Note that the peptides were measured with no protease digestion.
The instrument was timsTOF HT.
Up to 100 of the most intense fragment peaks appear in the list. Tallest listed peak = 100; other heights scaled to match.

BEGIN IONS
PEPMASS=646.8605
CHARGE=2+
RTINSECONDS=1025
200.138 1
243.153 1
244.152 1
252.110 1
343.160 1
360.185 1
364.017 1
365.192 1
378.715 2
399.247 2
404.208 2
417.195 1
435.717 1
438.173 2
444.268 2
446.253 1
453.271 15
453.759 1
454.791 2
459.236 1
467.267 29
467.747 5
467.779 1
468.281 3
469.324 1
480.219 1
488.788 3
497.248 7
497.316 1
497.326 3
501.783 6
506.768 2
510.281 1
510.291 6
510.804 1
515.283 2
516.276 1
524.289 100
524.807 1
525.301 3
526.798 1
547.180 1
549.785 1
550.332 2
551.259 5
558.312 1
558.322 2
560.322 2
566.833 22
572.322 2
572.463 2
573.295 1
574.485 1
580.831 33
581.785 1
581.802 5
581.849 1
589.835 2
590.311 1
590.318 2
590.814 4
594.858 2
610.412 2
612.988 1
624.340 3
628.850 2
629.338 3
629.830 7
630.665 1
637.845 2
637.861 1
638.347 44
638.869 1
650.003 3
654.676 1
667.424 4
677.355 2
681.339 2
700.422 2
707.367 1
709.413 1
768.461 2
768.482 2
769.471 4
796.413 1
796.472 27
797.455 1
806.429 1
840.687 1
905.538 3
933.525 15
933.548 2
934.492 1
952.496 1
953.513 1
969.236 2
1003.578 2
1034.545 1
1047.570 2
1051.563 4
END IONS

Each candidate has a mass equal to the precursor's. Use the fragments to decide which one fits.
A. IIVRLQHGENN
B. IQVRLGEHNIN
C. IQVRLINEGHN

B
Tally of matched b and y ions: 2 for A, 14 for B and 6 for C.

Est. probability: 0.99
Fragment ions: b9^2+ = 524.29, p-NH3^2+ = 638.35, b10^2+ = 580.83, b8^2+ = 467.27, b7 = 796.47, b8 = 933.53, y4 = 497.25, y10-NH3^2+ = 581.80, y8-H2O^2+ = 467.75, b6 = 667.42, y9 = 1051.56, a8 = 905.54, b10-NH3^2+ = 572.32, b5 = 610.41, internal GEHN = 438.17, y10^2+ = 590.32, b9-H2O^2+ = 515.28, p-H2O^2+ = 637.85, b9 = 1047.57, y3-NH3 = 343.16, b4 = 497.32, y3 = 360.19, a4 = 469.32, y9-NH3 = 1034.55, internal HN = 252.11, y4-NH3 = 480.22, internal HNI = 365.19, y8-H2O = 934.49, y8 = 952.50